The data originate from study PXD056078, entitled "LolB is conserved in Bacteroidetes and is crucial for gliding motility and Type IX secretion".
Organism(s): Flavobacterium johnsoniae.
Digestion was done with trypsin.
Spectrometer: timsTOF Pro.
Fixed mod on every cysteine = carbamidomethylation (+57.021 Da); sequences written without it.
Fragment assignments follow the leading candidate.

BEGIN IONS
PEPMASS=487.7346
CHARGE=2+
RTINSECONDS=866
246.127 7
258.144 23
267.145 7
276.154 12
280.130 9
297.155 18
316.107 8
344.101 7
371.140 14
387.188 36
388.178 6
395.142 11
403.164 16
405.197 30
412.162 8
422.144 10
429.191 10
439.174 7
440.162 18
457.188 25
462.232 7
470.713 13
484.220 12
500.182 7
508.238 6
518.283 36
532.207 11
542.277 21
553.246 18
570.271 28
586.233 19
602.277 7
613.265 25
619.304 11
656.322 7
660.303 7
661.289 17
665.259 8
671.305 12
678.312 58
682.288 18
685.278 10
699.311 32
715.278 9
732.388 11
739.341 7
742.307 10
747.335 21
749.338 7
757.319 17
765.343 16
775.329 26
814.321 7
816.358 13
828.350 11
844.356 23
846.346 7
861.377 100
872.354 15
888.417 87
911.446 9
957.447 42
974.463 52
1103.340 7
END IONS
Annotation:
258.14  y2-H2O
276.15  y2
280.13  b3-NH3
297.16  b3
344.10  int. NS[Dehydrated]C
387.19  y3-H2O
403.16  int. CLE
405.20  y3
429.19  a4
439.17  b4-H2O
440.16  b4-NH3
457.19  b4
518.28  y4
532.21  int. CLEE
542.28  a5
553.25  b5-NH3
570.27  b5
660.30  y5-H2O
661.29  y5-NH3
678.31  y5
682.29  b6-NH3
699.31  b6
747.34  y6
828.35  b7
844.36  y7-NH3
861.38  y7
974.46  prec
Rank 1: LNS[Dehydrated]CLEEK
Certainty: more likely than not
Observed mass: 973.455 Da